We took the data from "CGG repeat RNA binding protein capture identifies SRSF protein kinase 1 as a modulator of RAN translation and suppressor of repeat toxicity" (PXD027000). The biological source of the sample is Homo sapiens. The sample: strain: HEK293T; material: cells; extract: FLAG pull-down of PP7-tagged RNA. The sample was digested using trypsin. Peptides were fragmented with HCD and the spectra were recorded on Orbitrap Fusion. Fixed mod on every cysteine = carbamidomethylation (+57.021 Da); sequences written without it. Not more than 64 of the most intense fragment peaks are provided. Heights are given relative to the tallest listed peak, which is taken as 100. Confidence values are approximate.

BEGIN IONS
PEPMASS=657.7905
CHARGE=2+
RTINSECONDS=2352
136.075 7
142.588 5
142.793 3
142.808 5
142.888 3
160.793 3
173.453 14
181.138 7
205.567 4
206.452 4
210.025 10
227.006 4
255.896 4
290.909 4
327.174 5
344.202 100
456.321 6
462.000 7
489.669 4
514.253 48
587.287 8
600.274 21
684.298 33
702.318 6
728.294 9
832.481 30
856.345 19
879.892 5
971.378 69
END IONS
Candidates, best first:
- DGDYR(+6)DQDYR(+6) 99%
Formula: C41[13C]12H75N17O22
Calculated monoisotopic mass: 1313.5675 Da
Error: -0.8 ppm
Share of listed intensity explained: 74%
From protein: RNA-binding protein 10 (RBM10, P98175)
Protein's organism: Homo sapiens
Order not shown by the fragments: G2-D3, Y4-R5
Peak identities:
181.138: y1
344.202: y2
587.287: y4
702.318: y5
514.253: y7++
600.274: y9++
728.294: b6
856.345: b7
971.378: b8
327.174: y2-NH3
684.298: y5-H2O
136.075: Y immonium